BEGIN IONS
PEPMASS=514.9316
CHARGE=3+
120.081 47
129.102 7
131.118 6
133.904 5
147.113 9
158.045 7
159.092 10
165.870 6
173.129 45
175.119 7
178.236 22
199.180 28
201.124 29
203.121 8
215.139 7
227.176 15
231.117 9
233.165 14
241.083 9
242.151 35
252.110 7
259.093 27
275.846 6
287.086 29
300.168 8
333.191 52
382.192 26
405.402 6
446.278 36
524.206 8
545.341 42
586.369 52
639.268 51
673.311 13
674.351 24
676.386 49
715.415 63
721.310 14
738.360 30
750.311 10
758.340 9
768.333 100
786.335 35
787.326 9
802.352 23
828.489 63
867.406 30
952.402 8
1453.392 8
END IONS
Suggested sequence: LMHVGDDVMVIWK (99%)
PTMs: none
Mass error: -0.3 ppm
Intensity explained: 32%
Bond coverage: 7 of 12
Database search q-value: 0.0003
From protein: Hemolin (LOC113493366, A0A7E5VFP6)
Organism: Trichoplusia ni
Measured neutral mass: 1541.773 Da
Fragment ions: 129.102 y1-H2O | 147.113 y1 | 159.092 W immonium | 333.191 y2 | 382.192 b3 | 446.278 y3 | 545.341 y4 | 676.386 y5 | 750.311 b7-H2O | 768.333 b7 | 867.406 b8

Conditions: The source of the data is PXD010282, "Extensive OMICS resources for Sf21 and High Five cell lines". Species listed for the study: Spodoptera frugiperda and Trichoplusia ni. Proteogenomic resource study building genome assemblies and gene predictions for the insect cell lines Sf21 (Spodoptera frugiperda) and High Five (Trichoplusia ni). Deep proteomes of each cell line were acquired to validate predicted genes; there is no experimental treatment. Enzyme used for proteolysis: trypsin. Multiply charged fragments may be listed at their singly charged m/z, since the data were charge-deconvoluted.